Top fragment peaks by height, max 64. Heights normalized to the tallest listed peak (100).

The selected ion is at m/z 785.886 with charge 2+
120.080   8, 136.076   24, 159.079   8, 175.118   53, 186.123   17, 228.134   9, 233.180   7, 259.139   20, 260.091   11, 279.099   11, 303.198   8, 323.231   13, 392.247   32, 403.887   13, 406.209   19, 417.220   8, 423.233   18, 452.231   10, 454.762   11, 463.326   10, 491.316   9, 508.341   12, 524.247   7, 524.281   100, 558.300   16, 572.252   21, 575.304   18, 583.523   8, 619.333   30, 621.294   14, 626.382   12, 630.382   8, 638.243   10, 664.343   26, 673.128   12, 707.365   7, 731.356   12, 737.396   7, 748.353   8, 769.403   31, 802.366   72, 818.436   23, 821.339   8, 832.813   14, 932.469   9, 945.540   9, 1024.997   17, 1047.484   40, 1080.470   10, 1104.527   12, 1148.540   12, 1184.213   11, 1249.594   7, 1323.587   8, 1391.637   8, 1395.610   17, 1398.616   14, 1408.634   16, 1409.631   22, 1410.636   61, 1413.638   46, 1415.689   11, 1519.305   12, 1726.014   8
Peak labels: 175.118 is y1 | 423.233 is y3 | 524.281 is y4 | 802.366 is y6 | 1080.470 is y8 | 392.247 is b1 | 491.316 is b2 | 769.403 is b4 | 932.469 is b5 | 1047.484 is b6 | 1148.540 is b7 | 259.139 is y2-NH3 | 406.209 is y3-NH3 | 621.294 is y5-H2O | 463.326 is a2 | 626.382 is a3 | 279.099 is YD internal | 120.080 is immonium F | 136.076 is immonium Y
Candidate: [+304.2071]-SVYDYDTFTR (99%)
PTMs: a TMTpro tag on the N-terminus
Chemical formula: C65[13C]7H104N14[15N]2O23
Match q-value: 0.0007
Protein match: Myoferlin (MYOF, Q9NZM1)
Location: 1621-1630
Taxon: Homo sapiens
Peptide ends: one end was not made by the enzyme
Residues the ladder does not order: Y3-D4, F8-T9

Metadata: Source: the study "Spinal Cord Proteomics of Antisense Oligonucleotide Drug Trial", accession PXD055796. Sample origin: Homo sapiens. Sample details: run type: fraction series; material: spinal cord tissue; extract: high-pH reversed-phase peptide fraction; fraction: 62. Protease: trypsin. The fragmentation method was HCD, and the measurements were made on Orbitrap Astral.